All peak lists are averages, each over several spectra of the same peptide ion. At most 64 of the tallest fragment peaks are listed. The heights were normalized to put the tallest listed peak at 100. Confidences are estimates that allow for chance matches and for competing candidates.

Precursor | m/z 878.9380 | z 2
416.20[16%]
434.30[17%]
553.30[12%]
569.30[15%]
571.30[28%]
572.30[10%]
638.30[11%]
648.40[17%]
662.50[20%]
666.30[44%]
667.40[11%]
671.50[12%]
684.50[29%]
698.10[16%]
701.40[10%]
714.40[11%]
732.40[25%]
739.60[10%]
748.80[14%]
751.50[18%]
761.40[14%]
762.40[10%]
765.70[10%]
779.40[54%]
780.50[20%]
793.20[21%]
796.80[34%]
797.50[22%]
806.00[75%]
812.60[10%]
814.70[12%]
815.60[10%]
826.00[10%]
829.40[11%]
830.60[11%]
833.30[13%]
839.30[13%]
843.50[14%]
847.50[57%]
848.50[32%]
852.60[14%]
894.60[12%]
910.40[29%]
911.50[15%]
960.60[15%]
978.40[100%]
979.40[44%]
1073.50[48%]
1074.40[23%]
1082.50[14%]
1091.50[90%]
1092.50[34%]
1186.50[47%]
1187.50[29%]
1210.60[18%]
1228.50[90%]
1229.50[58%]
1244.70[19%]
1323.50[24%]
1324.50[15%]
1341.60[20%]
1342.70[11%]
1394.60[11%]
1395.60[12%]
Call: ATNELHLMYLHATDK, probability 0.99
Formula: C77H121N21O24S; Calculated mass: 1755.8614 Da; Explained intensity: 77%; Bonds covered: 11 of 14; Protein: Bifunctional glutathionylspermidine synthetase/amidase (gss, P0AES0); Position in protein: 266-280; Taxon: Escherichia coli
Labelled peaks: 416.20 -> b4, 434.30 -> y4, 553.30 -> y5-H2O, 571.30 -> y5, 572.30 -> y5 isotope, 638.30 -> a6, 648.40 -> b6-H2O, 662.50 -> b11++ or y11-H2O++, 666.30 -> b6, 667.40 -> b6 isotope, 671.50 -> y11++, 684.50 -> y6, 761.40 -> b7-H2O, 779.40 -> b7, 780.50 -> b7 isotope, 806.00 -> b14++, 829.40 -> y7-H2O, 843.50 -> y14++, 847.50 -> y7, 848.50 -> y7 isotope, 910.40 -> b8, 911.50 -> b8 isotope, 978.40 -> y8, 979.40 -> y8 isotope, 1073.50 -> b9, 1074.40 -> b9 isotope, 1091.50 -> y9, 1092.50 -> y9 isotope, 1186.50 -> b10, 1187.50 -> b10 isotope, 1210.60 -> y10-H2O, 1228.50 -> y10, 1229.50 -> y10 isotope, 1323.50 -> b11, 1324.50 -> b11 isotope, 1341.60 -> y11, 1342.70 -> y11 isotope, 1394.60 -> b12, 1395.60 -> b12 isotope

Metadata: The sample comes from Escherichia coli. Dissociation method: CID. Fragment tolerance: 0.5 m/z.